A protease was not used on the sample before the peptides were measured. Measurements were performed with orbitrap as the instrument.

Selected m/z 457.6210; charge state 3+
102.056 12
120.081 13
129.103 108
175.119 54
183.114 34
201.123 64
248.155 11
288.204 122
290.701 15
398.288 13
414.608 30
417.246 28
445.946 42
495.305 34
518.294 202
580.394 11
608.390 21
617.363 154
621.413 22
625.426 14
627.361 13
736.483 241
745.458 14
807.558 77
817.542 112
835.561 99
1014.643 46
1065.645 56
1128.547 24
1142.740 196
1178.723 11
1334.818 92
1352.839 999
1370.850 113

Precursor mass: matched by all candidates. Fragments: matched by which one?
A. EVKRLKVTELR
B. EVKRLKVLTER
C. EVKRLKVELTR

Option A.

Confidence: secure, 99%
Identified fragments:
mz,ion
102.056,a(1)
175.119,y(1)
201.123,a(2)
248.155,b(4)-H2O^2+
288.204,y(2)
398.288,int. KRL
414.608,y(10)^3+
417.246,y(3)
495.305,b(4)-H2O
518.294,y(4)
608.390,b(5)-H2O
617.363,y(5)
621.413,y(10)^2+
736.483,b(6)-H2O
745.458,y(6)
835.561,b(7)-H2O
1014.643,y(8)
1065.645,b(9)-H2O
1142.740,y(9)
1178.723,b(10)-H2O
1370.850,p